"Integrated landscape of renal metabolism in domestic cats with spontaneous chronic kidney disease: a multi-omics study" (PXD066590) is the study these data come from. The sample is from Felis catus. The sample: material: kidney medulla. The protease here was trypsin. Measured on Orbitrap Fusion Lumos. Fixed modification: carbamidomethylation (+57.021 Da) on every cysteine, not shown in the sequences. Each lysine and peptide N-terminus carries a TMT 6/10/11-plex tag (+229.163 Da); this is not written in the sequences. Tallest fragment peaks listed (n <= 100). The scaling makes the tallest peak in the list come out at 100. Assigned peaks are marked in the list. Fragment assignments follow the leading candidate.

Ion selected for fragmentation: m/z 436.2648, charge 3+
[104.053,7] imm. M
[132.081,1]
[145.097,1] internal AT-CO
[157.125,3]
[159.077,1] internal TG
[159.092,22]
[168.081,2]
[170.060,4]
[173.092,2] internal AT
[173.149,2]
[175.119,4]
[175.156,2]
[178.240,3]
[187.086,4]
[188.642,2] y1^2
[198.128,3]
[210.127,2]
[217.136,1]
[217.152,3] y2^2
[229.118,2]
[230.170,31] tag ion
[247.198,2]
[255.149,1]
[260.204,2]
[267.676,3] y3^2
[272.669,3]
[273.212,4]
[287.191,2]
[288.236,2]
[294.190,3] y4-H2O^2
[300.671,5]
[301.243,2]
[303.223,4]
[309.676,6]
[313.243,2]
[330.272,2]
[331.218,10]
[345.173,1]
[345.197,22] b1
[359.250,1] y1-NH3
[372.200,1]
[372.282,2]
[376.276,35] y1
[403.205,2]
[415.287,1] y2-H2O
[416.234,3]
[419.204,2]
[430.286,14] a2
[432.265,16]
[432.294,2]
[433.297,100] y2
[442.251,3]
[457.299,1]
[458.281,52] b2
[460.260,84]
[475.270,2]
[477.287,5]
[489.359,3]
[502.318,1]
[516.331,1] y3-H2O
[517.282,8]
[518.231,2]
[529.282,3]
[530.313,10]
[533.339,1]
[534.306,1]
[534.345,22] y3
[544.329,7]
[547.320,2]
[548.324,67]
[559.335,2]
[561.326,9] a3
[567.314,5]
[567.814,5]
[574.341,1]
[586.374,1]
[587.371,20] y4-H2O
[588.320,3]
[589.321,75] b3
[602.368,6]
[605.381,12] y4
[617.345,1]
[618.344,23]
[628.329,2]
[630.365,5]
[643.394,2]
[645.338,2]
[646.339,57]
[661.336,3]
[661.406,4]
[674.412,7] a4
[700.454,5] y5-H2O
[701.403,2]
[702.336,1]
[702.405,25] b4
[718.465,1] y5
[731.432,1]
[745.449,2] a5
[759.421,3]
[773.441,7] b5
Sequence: DIMLATGK
Assignment confidence: 99%
Other candidates: n/a
Mods: only the fixed ones; Elemental formula: C52[13C]8H105N11[15N]2O16S; Calculated mass: 1305.7732 Da; Error: -0.5 ppm; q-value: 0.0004; Residues whose order the peaks leave open: none